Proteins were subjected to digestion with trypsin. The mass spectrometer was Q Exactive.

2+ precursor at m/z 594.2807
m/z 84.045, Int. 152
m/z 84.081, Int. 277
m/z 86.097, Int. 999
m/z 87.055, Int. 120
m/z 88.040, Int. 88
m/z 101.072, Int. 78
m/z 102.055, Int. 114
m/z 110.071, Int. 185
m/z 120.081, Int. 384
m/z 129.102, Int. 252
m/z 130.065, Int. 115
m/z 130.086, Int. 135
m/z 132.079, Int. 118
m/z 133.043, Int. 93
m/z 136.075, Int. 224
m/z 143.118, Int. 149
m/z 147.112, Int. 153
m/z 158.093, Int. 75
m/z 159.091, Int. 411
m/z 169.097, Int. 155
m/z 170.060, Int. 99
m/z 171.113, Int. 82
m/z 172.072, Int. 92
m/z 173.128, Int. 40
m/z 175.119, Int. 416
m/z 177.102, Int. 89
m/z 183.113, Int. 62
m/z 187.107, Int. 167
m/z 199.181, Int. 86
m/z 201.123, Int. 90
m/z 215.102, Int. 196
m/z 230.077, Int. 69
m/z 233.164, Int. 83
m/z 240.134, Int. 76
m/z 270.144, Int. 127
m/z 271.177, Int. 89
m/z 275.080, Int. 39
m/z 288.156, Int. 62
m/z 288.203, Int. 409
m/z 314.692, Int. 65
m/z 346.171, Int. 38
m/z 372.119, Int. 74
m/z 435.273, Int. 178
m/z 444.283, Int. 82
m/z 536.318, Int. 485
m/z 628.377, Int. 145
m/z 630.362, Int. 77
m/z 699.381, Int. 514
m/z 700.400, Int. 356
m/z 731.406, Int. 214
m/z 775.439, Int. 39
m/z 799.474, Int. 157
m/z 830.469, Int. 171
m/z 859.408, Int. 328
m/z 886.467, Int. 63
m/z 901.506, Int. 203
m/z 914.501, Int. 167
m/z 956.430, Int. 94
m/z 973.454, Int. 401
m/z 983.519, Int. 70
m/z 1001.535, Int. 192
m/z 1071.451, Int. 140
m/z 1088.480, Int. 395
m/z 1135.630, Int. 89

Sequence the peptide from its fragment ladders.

In neutral form, the 2+ precursor at m/z 594.2807 has a mass of 1186.547 Da.

y ions in order from the C-terminus, measured from water plus a proton (19.018):
y1 175.119: +156.101 = R
y2 288.203: +113.084 = L/I
y3 435.273: +147.070 = F
y4 536.318: +101.045 = T
y5 699.381: +163.063 = Y
y6 859.408: +160.027 = C(+57.02)
y7 973.454: +114.046 = N
y8 1088.480: +115.026 = D
End of the y ladder to MH+: 99.07 = V

This spectrum was matched to VDNC(+57.02)YTFLR, which has a computed mass of 1186.544 Da. Note that the steps do not separate L from I.

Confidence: almost certain, 99%
Matched peaks: 86.097: Imm-L/I; 87.055: Imm-N; 88.040: Imm-D; 120.081: Imm-F; 133.043: Imm-C(cam); 136.075: Imm-Y; 158.093: y1-NH3; 175.119: y1; 187.107: a2; 215.102: b2; 230.077: DN internal; 271.177: y2-NH3; 275.080: NC(+57.02) internal; 288.203: y2; 435.273: y3; 536.318: y4; 699.381: y5; 859.408: y6; 956.430: y7-NH3; 973.454: y7; 1071.451: y8-NH3; 1088.480: y8